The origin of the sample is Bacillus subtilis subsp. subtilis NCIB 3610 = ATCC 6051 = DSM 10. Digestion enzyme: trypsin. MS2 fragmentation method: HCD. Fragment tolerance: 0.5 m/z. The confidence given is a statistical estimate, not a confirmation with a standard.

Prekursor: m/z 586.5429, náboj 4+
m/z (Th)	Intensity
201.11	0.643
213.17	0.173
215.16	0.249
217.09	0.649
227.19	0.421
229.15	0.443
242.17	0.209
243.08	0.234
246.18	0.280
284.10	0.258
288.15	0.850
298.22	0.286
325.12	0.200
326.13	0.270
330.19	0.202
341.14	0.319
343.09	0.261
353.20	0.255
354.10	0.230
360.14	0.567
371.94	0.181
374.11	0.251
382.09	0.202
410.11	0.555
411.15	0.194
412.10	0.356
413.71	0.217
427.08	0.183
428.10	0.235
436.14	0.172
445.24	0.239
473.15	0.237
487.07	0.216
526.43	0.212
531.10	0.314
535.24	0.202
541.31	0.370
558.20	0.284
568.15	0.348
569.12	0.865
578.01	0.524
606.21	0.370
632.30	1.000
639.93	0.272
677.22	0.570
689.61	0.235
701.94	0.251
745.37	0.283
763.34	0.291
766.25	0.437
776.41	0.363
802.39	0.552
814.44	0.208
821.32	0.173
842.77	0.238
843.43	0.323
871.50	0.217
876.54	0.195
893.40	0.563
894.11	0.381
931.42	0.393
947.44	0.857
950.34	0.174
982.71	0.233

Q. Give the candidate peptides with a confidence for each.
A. SEIDLTGSYVHTKEELEHGAK
Probability correct: 0.99
Runners-up: nothing close

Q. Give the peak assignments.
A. 217.09 = b2, 330.19 = b3, 412.10 = y4, 427.08 = y11³⁺ or b4-H2O, 445.24 = b4, 541.31 = y5, 558.20 = b5, 639.93 = y11²⁺, 689.61 = y12²⁺, 814.44 = y14²⁺, 893.40 = y16²⁺, 950.34 = y17²⁺

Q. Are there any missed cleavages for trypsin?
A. Missed after K13; count 1.